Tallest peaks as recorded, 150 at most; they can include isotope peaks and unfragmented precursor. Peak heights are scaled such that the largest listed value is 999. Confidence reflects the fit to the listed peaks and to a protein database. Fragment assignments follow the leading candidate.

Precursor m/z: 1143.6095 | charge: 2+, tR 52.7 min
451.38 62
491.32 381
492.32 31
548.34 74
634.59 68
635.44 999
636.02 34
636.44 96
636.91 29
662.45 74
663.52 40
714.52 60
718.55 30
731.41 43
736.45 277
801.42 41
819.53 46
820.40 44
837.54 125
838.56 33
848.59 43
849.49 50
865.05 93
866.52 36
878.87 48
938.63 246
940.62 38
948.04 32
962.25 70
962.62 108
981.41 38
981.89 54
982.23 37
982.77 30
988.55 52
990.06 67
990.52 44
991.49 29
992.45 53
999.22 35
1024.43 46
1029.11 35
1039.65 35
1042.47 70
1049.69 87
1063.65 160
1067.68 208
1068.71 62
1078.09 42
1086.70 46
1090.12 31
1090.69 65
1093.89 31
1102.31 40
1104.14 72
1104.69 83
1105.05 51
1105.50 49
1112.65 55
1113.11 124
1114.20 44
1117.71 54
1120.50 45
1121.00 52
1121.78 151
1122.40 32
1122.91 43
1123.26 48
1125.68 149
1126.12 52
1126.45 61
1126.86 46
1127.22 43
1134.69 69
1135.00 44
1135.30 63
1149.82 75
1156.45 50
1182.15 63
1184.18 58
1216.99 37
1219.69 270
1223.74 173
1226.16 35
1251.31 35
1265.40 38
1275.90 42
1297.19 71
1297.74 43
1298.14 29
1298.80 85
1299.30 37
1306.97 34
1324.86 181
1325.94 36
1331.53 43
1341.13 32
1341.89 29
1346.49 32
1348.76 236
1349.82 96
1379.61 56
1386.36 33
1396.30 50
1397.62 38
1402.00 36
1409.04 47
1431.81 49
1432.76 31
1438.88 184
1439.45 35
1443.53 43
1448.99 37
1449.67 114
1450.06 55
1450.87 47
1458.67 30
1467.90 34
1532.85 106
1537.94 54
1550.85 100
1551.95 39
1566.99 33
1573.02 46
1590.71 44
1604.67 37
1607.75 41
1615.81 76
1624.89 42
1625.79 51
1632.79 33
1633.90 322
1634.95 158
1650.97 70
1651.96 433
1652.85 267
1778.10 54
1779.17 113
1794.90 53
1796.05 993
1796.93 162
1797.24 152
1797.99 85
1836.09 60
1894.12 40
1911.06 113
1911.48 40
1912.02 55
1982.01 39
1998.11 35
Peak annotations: 451.38: y1 | 635.44: y3 | 736.45: y4 | 837.54: y5 | 938.63: y6 | 1067.68: y7 | 1223.74: y9 | 1324.86: y10 | 1438.88: y11 | 1537.94: y12 | 1624.89: y13 | 1796.05: y15 | 1911.06: y16 | 491.32: b2 | 548.34: b3 | 662.45: b4 | 848.59: b6 | 962.62: b7 | 1063.65: b8 | 1219.69: b10 | 1348.76: b11 | 1449.67: b12 | 1550.85: b13 | 1651.96: b14 | 1836.09: b16 | 718.55: y4-H2O | 819.53: y5-H2O | 1049.69: y7-H2O | 1778.10: y15-H2O | 731.41: b5-H2O | 1431.81: b12-H2O | 1532.85: b13-H2O | 1633.90: b14-H2O | 492.32: b2 13C | 663.52: b4 13C | 838.56: y5 13C | 1068.71: y7 13C | 1325.94: y10 13C | 1349.82: b11 13C | 1551.95: b13 13C | 1625.79: y13 13C | 1634.95: b14-H2O 13C | 1652.85: b14 13C | 1796.93: y15 13C
Assignment: [TMTpro]-ADGNSVNTGVETTTPSK[TMTpro], probability 99%
Theoretical neutral mass: 2285.1996 Da | Matched intensity: 58%

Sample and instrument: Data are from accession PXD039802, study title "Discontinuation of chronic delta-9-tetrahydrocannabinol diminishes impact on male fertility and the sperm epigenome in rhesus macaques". In terms of species, the sample is from Macaca mulatta. The proteins had been digested by trypsin. Instrument = Orbitrap Fusion. Fragment m/z values are accurate only to about 0.5.